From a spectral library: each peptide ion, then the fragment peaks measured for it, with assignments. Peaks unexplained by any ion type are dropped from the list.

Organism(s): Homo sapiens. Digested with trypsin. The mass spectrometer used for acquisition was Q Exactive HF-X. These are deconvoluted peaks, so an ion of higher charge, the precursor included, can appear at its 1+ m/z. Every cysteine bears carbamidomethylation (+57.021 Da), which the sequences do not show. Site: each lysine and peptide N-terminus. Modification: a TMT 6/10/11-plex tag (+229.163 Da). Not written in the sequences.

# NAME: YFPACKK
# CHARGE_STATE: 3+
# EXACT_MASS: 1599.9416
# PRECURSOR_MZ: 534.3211
          m/e    norm. int.    Annotation
      230.171           100   cleaved tag
     1061.657            41            y5
      393.235            37            b1
      376.277            21            y1
      540.304            20            b2
      365.240            16            a1
      136.076            13    immonium Y
      120.081            12    immonium F
      512.309             9            a2
      708.395             3            b4
      733.535             3            y2
      522.296             2        b2-H2O
      133.043             2 immonium C(cam)
      447.788             2  y3²⁺ isotope
      447.287             2          y3²⁺
Probability correct: 95%